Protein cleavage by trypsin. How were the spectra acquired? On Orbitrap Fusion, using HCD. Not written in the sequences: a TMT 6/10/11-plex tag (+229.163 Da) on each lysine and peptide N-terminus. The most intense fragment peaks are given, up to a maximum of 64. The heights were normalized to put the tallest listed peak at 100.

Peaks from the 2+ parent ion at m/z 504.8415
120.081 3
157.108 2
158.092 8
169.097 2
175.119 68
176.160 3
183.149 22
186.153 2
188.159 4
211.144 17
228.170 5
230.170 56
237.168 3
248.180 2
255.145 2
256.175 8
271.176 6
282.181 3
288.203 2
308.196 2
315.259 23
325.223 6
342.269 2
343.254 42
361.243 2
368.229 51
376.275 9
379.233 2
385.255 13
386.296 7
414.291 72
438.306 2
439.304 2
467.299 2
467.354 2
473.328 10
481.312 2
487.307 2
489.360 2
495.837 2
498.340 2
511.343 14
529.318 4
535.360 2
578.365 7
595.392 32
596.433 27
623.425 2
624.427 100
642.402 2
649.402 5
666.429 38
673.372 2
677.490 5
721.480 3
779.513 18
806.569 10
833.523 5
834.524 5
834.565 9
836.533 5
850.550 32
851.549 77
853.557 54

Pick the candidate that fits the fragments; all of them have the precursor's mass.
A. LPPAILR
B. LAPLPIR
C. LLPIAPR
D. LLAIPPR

Select B (LAPLPIR).

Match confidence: 98%
Peak annotations:
157.108,y1-H2O
158.092,y1-NH3
169.097,internal AP
175.119,y1
183.149,internal PL-CO
211.144,internal PL
230.170,cleaved tag
271.176,y2-NH3
282.181,internal APL
288.203,y2
308.196,internal PLP
315.259,a1
343.254,b1
368.229,y3-NH3
379.233,internal APLP
385.255,y3
386.296,a2
414.291,b2
481.312,y4-NH3
495.837,p-H2O^2
498.340,y4
511.343,b3
578.365,y5-NH3
595.392,y5
596.433,a4
624.427,b4
649.402,y6-NH3
666.429,y6
721.480,b5
806.569,a6
834.565,b6